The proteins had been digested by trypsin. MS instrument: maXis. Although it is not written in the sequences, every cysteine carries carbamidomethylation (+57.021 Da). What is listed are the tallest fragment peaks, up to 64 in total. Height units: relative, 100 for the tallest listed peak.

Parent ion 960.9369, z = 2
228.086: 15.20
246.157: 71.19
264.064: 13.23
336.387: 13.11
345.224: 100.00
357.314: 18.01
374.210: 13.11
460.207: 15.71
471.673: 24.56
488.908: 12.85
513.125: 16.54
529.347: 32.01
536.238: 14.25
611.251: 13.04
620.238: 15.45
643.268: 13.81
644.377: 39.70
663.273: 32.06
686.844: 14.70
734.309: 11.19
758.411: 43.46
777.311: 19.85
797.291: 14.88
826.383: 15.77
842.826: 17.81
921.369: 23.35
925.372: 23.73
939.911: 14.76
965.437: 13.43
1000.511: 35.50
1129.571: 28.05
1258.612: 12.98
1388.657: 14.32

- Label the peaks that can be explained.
  246.157 [y2 +AR] | 345.224 [y3 +V] | 529.347 [y5 +AL] | 644.377 [y6 +D] | 758.411 [y7 +N] | 1000.511 [y9 +NQ] | 1129.571 [y10 +E] | 1258.612 [y11 +E] | 663.273 [b6] | 921.369 [b8 +EE]

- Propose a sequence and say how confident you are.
  TAM[+15.9949]TNQEENQNDALVAR (0.99)

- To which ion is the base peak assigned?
  m/z 345.224 is identified as y3, representing the last 3 residues (VAR), charge 1+.